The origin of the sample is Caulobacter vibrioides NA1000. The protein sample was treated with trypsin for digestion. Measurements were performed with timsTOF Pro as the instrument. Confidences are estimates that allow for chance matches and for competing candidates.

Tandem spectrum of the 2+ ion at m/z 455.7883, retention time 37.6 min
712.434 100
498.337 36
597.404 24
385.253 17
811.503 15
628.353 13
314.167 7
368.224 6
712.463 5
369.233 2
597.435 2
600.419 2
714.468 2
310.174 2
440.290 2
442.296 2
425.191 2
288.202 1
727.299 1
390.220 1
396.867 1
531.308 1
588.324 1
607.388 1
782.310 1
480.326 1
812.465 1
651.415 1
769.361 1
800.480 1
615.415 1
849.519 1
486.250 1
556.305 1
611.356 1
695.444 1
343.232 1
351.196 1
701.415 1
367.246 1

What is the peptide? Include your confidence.
1) VVDVLPLR	secure, 99%

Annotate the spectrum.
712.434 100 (y6)
498.337 36 (y4)
597.404 24 (y5)
385.253 17 (y3)
811.503 15 (y7)
628.353 13 (?)
314.167 7 (b3)
368.224 6 (y3-NH3)
712.463 5 (?)
369.233 2 (?)
597.435 2 (?)
600.419 2 (?)
714.468 2 (?)
310.174 2 (?)
440.290 2 (?)
442.296 2 (?)
425.191 2 (?)
288.202 1 (y2)
727.299 1 (?)
390.220 1 (?)
396.867 1 (?)
531.308 1 (?)
588.324 1 (?)
607.388 1 (?)
782.310 1 (?)
480.326 1 (y4-H2O)
812.465 1 (?)
651.415 1 (?)
769.361 1 (?)
800.480 1 (?)
615.415 1 (?)
849.519 1 (?)
486.250 1 (?)
556.305 1 (?)
611.356 1 (?)
695.444 1 (?)
343.232 1 (?)
351.196 1 (?)
701.415 1 (?)
367.246 1 (y3-H2O)

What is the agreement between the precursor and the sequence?
The m/z should be 455.7897 in theory, so the error is -3.0 ppm.

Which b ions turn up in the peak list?
b3.